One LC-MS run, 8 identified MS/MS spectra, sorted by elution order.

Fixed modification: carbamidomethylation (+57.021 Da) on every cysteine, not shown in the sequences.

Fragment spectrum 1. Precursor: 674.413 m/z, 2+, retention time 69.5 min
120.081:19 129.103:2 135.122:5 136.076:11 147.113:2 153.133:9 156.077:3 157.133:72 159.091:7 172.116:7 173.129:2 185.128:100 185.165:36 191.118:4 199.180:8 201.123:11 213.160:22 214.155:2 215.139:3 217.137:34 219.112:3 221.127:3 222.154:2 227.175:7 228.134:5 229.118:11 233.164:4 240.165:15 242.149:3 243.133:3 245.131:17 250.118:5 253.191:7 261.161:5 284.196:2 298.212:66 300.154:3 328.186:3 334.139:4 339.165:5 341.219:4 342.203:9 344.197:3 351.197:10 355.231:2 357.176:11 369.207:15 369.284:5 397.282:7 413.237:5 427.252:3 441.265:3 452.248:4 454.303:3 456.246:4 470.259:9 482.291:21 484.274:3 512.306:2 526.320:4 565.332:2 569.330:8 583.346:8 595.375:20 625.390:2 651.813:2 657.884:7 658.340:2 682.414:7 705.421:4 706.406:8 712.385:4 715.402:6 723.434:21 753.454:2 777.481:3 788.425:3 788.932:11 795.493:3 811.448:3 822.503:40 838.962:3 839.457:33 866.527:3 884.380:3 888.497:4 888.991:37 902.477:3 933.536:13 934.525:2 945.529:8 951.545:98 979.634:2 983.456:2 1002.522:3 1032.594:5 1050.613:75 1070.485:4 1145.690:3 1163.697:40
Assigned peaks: y_1-H2O = 135.122, y_1 = 153.133, a_2 = 157.133, b_2 = 185.128, internal LV-CO = 185.165, internal LL-CO = 199.180, internal VE-CO = 201.123, internal LV = 213.160, internal QL-CO = 214.155, internal LE-CO = 215.139, y_2-H2O = 222.154, internal LL = 227.175, internal VQ = 228.134, internal VE = 229.118, y_2 = 240.165, internal QL = 242.149, internal LE = 243.133, b_3 = 298.212, internal VEV = 328.186, internal EVQ-H2O = 339.165, internal VQL = 341.219, internal LVE = 342.203, y_3-H2O = 351.197, internal QLL = 355.231, internal EVQ = 357.176, y_3 = 369.207, a_4 = 369.284, b_4 = 397.282, internal LVEV = 441.265, internal VQLL = 454.303, internal VEVQ = 456.246, internal EVQL = 470.259, y_4 = 482.291, internal QLLE = 484.274, b_5 = 526.320, y_5 = 595.375, b_6 = 625.390, y_6-H2O = 705.421, y_6-NH3 = 706.406, y_6 = 723.434, b_7 = 753.454, y_7 = 822.503, b_8 = 866.527, y_8-H2O = 933.536, y_8-NH3 = 934.525, y_8 = 951.545, y_9-H2O = 1032.594, y_9 = 1050.613, y_10-H2O = 1145.690, y_10 = 1163.697
Assignment: ALLVEVQLLESK(+6) 99%
Molecular formula: C55[13C]6H108N14O19
Matched intensity: 72%
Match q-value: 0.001
Source protein: 26S proteasome non-ATPase regulatory subunit 11 (PSMD11, O00231)
Protein's organism: Homo sapiens
Neutral mass: 1346.811 Da
Residues the ladder does not order: A1-L2

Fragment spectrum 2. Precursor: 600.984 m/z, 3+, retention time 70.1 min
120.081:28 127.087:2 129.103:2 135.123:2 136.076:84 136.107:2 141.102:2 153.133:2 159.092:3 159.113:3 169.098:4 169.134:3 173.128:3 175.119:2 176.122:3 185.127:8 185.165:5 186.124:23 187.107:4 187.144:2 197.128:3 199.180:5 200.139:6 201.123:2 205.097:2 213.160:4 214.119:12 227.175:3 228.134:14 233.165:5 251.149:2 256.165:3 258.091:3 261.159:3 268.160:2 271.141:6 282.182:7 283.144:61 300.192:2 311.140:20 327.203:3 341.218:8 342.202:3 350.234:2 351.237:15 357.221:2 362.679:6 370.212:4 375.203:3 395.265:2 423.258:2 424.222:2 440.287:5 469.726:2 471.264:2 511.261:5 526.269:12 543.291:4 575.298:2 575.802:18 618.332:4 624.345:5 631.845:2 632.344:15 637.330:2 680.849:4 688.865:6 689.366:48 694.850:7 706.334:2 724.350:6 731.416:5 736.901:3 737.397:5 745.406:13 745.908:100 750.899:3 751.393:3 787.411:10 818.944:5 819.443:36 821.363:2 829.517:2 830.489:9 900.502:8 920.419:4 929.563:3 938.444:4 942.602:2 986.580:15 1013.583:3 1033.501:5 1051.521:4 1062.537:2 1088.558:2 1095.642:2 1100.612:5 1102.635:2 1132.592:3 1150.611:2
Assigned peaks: immonium F = 120.081, immonium Y = 136.076, y_2^2 = 176.122, y_1 = 185.127, internal LV-CO = 185.165, internal LN-CO = 200.139, internal LV = 213.160, internal LN = 228.134, internal FL-CO = 233.165, internal FL = 261.159, a_2 = 283.144, b_2 = 311.140, internal NLV = 327.203, internal LNL = 341.218, y_2 = 351.237, y_5^2 = 362.679, internal FLN = 375.203, b_3 = 424.222, internal LNLV = 440.287, y_7^2 = 469.726, y_8^2 = 526.269, y_9^2 = 575.802, y_10^2 = 632.344, y_11-NH3^2 = 680.849, y_11^2 = 689.366, y_5-H2O = 706.334, y_5 = 724.350, y_12-H2O^2 = 736.901, y_12-NH3^2 = 737.397, y_12^2 = 745.908, y_13^2 = 819.443, y_6-H2O = 821.363, y_7 = 938.444, y_8 = 1051.521, y_9-H2O = 1132.592
Assignment: YFLNLVLVDEEDR(+10)R(+10) 99%
Molecular formula: C68[13C]12H125N13[15N]8O25
Matched intensity: 67%
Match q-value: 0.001
Source protein: Vacuolar protein sorting-associated protein 26A (VPS26A, O75436)
Protein's organism: Homo sapiens
Neutral mass: 1799.930 Da
Residues the ladder does not order: V8-D9, E10-D12

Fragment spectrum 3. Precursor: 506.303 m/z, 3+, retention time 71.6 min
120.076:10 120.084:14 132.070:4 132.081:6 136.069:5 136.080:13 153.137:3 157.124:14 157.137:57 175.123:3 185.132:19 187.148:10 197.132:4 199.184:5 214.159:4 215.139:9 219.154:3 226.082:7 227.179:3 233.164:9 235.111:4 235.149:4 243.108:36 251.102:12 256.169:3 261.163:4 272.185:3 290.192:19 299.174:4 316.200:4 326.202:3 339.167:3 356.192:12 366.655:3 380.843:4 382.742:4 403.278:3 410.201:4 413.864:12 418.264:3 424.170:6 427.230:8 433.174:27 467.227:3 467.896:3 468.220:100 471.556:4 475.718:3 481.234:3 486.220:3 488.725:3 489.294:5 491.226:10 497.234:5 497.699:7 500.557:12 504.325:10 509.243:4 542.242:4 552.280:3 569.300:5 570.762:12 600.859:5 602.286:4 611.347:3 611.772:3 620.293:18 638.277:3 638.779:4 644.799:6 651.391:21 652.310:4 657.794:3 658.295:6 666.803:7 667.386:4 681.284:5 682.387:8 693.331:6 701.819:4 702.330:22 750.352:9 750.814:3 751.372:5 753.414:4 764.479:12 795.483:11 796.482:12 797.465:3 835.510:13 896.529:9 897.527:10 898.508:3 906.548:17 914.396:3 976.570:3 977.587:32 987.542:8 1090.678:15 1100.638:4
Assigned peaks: y_1 = 153.137, a_2 = 157.137, b_2 = 185.132, internal IAA = 256.169, y_2-H2O = 272.185, y_2 = 290.192, b_3 = 299.174, y_5^2 = 326.202, internal INQ = 356.192, y_6^2 = 382.742, y_3 = 403.278, b_4-NH3 = 410.201, y_7^2 = 418.264, b_4 = 427.230, y_9^2 = 489.294, y_4 = 504.325, y_11-H2O^2 = 600.859, b_6 = 611.347, y_5 = 651.391, b_7 = 682.387, b_8 = 753.414, y_6 = 764.479, y_7 = 835.510, y_8 = 906.548, y_9 = 977.587, y_10 = 1090.678
Assignment: AINQIAAALFTIHK(+6) 99%
Molecular formula: C64[13C]6H115N19O18
Matched intensity: 32%
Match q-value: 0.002
Source protein: Nck-associated protein 1 (NCKAP1, Q9Y2A7)
Protein's organism: Homo sapiens
Neutral mass: 1515.887 Da
Residues the ladder does not order: A1-I2

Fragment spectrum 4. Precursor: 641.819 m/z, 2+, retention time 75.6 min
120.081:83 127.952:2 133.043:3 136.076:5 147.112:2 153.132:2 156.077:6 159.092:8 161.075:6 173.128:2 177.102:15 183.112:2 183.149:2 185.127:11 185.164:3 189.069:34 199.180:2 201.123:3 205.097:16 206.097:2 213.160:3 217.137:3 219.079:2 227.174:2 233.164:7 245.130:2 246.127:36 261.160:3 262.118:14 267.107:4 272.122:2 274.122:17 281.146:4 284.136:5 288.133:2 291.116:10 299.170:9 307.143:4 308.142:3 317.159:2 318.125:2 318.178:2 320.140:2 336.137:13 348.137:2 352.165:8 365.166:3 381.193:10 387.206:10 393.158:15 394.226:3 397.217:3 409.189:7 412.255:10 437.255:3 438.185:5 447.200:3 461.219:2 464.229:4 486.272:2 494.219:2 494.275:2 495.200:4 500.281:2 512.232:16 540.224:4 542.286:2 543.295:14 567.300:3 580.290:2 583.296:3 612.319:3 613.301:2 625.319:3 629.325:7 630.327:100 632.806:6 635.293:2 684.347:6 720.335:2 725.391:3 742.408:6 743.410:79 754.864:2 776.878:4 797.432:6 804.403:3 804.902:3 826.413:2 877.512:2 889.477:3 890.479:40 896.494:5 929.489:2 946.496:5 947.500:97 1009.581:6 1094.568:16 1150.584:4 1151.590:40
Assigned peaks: immonium F = 120.081, a_2 = 161.075, internal IS-CO = 173.128, internal GF-CO = 177.102, internal IS-H2O = 183.112, y_1 = 185.127, b_2 = 189.069, internal IS = 201.123, internal GF = 205.097, internal GF isotope = 206.097, internal MI-CO = 217.137, internal SM = 219.079, internal FI-CO = 233.164, internal MI = 245.130, internal FI = 261.160, internal GFG = 262.118, y_2 = 299.170, a_3 = 308.142, b_3-H2O = 318.125, internal GFI = 318.178, b_3 = 336.137, internal FGF = 352.165, a_4 = 365.166, b_4 = 393.158, internal GFGF = 409.189, y_3 = 412.255, a_5 = 512.232, b_5 = 540.224, y_4 = 543.295, y_5-H2O = 612.319, y_5-NH3 = 613.301, y_5 = 630.327, y_6 = 743.410, y_7 = 890.479, y_8-H2O = 929.489, y_8 = 947.500, y_9 = 1094.568, y_10 = 1151.590
Assignment: MGFGFISMINR(+10) 99%
Molecular formula: C51[13C]6H89N11[15N]4O14S2
Matched intensity: 72%
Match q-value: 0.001
Source protein: Protein lin-28 homolog B (LIN28B, Q6ZN17)
Protein's organism: Homo sapiens
Neutral mass: 1281.623 Da
Residues the ladder does not order: none

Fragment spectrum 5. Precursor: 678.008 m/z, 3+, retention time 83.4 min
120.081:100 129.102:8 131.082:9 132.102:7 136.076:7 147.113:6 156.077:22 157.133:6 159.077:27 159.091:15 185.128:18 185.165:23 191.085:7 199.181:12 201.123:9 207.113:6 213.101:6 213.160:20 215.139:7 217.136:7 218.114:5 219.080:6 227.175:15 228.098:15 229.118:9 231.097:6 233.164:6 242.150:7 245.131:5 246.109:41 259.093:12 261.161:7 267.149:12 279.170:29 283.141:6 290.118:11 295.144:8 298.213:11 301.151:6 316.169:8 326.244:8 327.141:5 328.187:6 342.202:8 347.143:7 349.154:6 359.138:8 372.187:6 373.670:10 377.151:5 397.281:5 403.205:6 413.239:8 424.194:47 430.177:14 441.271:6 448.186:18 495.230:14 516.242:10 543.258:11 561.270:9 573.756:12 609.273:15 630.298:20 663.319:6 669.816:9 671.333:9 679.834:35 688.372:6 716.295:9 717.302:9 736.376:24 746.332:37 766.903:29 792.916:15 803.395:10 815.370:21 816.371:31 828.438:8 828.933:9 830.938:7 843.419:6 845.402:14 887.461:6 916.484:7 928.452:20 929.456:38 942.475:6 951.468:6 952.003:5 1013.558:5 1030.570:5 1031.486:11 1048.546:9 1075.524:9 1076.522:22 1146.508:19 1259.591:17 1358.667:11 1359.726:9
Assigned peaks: a_2 = 131.082, y_1 = 156.077, internal AL-CO = 157.133, b_2 = 159.077, immonium W = 159.091, internal AL = 185.128, internal IV-CO = 185.165, internal SM-CO = 191.085, internal LI-CO = 199.181, internal LD-CO = 201.123, y_2 = 213.101, internal IV = 213.160, a_3 = 218.114, internal SM = 219.080, internal LI = 227.175, b_3-H2O = 228.098, internal LD = 229.118, b_3 = 246.109, internal NAP = 283.141, internal SMA = 290.118, internal ALI = 298.213, internal MAL = 316.169, internal LIV = 326.244, y_4 = 327.141, internal VLD = 328.187, internal GSMA = 347.143, a_4 = 349.154, b_4-H2O = 359.138, y_8^2 = 373.670, b_4 = 377.151, internal ALIV = 397.281, internal SMAL = 403.205, y_5 = 424.194, b_5-H2O = 430.177, internal IVLD = 441.271, b_5 = 448.186, y_6 = 495.230, y_10^2 = 516.242, b_6-H2O = 543.258, b_6 = 561.270, y_11^2 = 573.756, y_7 = 609.273, y_12^2 = 630.298, y_13^2 = 679.834, y_14^2 = 736.376, y_8 = 746.332, y_15^2 = 792.916, y_16^2 = 828.438, y_16^2 isotope = 828.933, y_9 = 845.402, y_10 = 1031.486, y_11 = 1146.508, y_12 = 1259.591, y_13 = 1358.667
Assignment: TGSMALIVLDWVHNAPGGGH 99%
Molecular formula: C90H138N26O26S
Matched intensity: 57%
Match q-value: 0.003
Source protein: Sodium-coupled neutral amino acid symporter 2 (SLC38A2, Q96QD8)
Protein's organism: Homo sapiens
Neutral mass: 2031.002 Da
Residues the ladder does not order: T1-G2

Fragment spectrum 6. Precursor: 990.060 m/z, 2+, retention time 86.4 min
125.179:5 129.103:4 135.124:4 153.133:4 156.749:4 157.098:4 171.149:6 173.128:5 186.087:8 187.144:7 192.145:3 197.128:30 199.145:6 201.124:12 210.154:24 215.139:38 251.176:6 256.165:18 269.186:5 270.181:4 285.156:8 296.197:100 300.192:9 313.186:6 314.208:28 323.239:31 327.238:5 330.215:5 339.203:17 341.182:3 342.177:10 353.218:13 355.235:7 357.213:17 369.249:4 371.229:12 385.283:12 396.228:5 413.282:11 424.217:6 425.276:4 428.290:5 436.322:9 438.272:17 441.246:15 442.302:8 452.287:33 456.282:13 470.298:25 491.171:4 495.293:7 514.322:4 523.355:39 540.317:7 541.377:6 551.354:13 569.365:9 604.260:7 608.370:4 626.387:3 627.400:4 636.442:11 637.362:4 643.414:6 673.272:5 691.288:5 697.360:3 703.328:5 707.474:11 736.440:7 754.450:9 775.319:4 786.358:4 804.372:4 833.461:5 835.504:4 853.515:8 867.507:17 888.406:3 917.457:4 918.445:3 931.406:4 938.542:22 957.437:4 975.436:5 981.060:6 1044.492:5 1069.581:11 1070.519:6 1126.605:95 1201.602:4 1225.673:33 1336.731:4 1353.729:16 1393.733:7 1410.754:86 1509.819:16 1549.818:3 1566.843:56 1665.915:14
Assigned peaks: internal VG-CO = 129.103, y_1-H2O = 135.124, y_1 = 153.133, internal VG = 157.098, internal VV-CO = 171.149, internal TV-CO = 173.128, internal GQ = 186.087, a_2 = 187.144, y_2-H2O = 192.145, b_2-H2O = 197.128, internal VV = 199.145, internal TV = 201.124, y_2 = 210.154, b_2 = 215.139, internal VVG = 256.165, internal VGQ = 285.156, b_3-H2O = 296.197, internal TVV = 300.192, internal VGVG = 313.186, b_3 = 314.208, y_3 = 323.239, internal GVGQ = 342.177, internal VVGV = 355.235, internal TVVG = 357.213, internal SILG = 371.229, y_4 = 436.322, a_5 = 442.302, b_5-H2O = 452.287, b_5 = 470.298, y_5 = 523.355, a_6 = 541.377, b_6-H2O = 551.354, b_6 = 569.365, b_7-H2O = 608.370, b_7 = 626.387, y_6 = 636.442, y_7 = 707.474, b_8-H2O = 736.440, b_8 = 754.450, y_17^2 = 833.461, b_9-H2O = 835.504, b_9 = 853.515, y_8 = 867.507, y_9 = 938.542, p-H2O^2 = 981.060, y_10 = 1069.581, y_11 = 1126.605, y_12 = 1225.673, y_13 = 1353.729, y_14-NH3 = 1393.733, y_14 = 1410.754, y_15 = 1509.819, y_16-NH3 = 1549.818, y_16 = 1566.843, y_17 = 1665.915
Assignment: ITVVGVGQVGMACAISILGK(+6) 99%
Molecular formula: C80[13C]6H153N23O25S2
Matched intensity: 78%
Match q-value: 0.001
Source protein: L-lactate dehydrogenase B chain (LDHB, P07195)
Protein's organism: Homo sapiens
Neutral mass: 1978.105 Da
Residues the ladder does not order: I1-T2

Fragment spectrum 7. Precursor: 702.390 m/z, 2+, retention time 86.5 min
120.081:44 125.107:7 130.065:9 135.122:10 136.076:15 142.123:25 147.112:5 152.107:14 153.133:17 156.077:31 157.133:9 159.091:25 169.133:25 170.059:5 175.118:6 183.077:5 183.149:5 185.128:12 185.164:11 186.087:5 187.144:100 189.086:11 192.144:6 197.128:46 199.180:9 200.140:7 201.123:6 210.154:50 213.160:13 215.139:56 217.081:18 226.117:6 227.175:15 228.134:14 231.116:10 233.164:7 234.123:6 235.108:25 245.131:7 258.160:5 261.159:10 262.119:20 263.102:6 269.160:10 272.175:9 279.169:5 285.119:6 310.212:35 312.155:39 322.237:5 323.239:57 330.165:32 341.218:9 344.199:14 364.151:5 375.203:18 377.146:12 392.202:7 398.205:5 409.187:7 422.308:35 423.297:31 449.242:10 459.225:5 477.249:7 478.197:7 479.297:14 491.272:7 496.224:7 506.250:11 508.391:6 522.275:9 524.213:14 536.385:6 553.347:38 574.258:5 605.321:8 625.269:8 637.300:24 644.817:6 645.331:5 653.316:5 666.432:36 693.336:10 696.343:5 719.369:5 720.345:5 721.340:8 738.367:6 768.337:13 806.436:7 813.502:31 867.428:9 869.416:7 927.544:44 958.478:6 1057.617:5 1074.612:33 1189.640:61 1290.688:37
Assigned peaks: immonium F = 120.081, y_1-H2O = 135.122, y_1 = 153.133, internal VL-CO = 185.164, a_2 = 187.144, internal TD-CO = 189.086, y_2-H2O = 192.144, b_2-H2O = 197.128, y_2 = 210.154, internal VL = 213.160, b_2 = 215.139, internal TD = 217.081, internal MV = 231.116, internal FL-CO = 233.164, internal FN-CO = 234.123, internal DF-CO = 235.108, internal LM = 245.131, internal FL = 261.159, internal FN = 262.119, internal DF = 263.102, b_3-H2O = 312.155, y_3 = 323.239, b_3 = 330.165, internal LMV = 344.199, internal TDF = 364.151, internal NFL = 375.203, internal DFN = 377.146, internal FLM = 392.202, internal FNF = 409.187, y_4 = 422.308, b_4-H2O = 459.225, internal TDFN = 478.197, internal FLMV = 491.272, internal NFLM = 506.250, internal FNFL = 522.275, internal DFNF = 524.213, y_5 = 553.347, y_6 = 666.432, y_7 = 813.502, y_8 = 927.544, y_9 = 1074.612, y_10 = 1189.640, y_11 = 1290.688
Assignment: LTDFNFLMVLGK(+6) 99%
Molecular formula: C60[13C]6H104N14O17S
Matched intensity: 64%
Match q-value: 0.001
Neutral mass: 1402.765 Da
Residues the ladder does not order: none

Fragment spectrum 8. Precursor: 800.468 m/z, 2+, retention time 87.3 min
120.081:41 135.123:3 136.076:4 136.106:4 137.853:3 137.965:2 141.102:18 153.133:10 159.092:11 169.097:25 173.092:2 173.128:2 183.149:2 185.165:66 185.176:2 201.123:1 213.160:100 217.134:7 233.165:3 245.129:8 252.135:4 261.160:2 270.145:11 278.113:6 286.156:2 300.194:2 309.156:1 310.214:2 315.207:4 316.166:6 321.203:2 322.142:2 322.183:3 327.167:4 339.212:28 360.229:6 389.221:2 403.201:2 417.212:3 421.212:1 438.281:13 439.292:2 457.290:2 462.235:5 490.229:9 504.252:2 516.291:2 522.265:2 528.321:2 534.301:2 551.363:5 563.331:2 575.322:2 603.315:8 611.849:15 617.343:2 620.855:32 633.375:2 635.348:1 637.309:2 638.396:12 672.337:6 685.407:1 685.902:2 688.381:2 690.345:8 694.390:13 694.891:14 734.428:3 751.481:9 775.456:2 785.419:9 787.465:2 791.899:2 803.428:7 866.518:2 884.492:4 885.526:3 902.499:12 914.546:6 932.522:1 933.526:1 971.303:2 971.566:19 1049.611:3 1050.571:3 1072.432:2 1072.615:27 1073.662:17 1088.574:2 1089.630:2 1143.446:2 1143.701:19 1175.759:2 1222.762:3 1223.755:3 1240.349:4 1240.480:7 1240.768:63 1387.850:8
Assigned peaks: immonium F = 120.081, y_1-H2O = 135.123, immonium Y = 136.076, y_1-NH3 = 136.106, internal PA-CO = 141.102, y_1 = 153.133, immonium W = 159.092, internal PA = 169.097, internal AT = 173.092, internal LS-CO = 173.128, a_2 = 185.165, internal LS = 201.123, b_2 = 213.160, internal FP-CO = 217.134, internal LF-CO = 233.165, internal FP = 245.129, internal PAT-H2O = 252.135, internal LF = 261.160, internal PAT = 270.145, internal VW = 286.156, internal SIV = 300.194, internal FPA = 316.166, y_2-H2O = 321.203, internal TGY = 322.142, y_2-NH3 = 322.183, internal PATG = 327.167, y_2 = 339.212, b_3 = 360.229, internal FPAT = 417.212, internal GYLS = 421.212, y_3 = 438.281, y_3 isotope = 439.292, internal PATGY = 490.229, b_5 = 528.321, y_4 = 551.363, internal PATGYL = 603.315, y_11-H2O^2 = 611.849, y_11^2 = 620.855, y_5 = 638.396, y_12^2 = 694.390, y_12^2 isotope = 694.891, y_6 = 751.481, y_7 = 914.546, y_8 = 971.566, y_9 = 1072.615
Assignment: VLFPATGYLSIVWK(+6) 99%
Molecular formula: C74[13C]6H120N16O18
Matched intensity: 69%
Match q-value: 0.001
Source protein: Fatty acid synthase (FASN, P49327)
Protein's organism: Homo sapiens
Neutral mass: 1598.921 Da
Residues the ladder does not order: V1-L2, P4-A5

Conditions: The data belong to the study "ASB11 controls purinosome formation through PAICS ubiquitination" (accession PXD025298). Biological source: Homo sapiens. Sample conditions: material: kidney cells; treatment: proteasome inhibitor MG132; dose: 1 mM; time: 16 hours; medium: SILAC DMEM with 10% dialyzed fetal bovine serum; extract: K-ε-GG ubiquitin remnant peptide enrichment; method: SILAC (heavy Arg10/Lys6 vs light), Orbitrap Elite; silac mix: ASB11 overexpression (heavy) vs empty vector (light). The digesting enzyme was trypsin. Fragmented using HCD.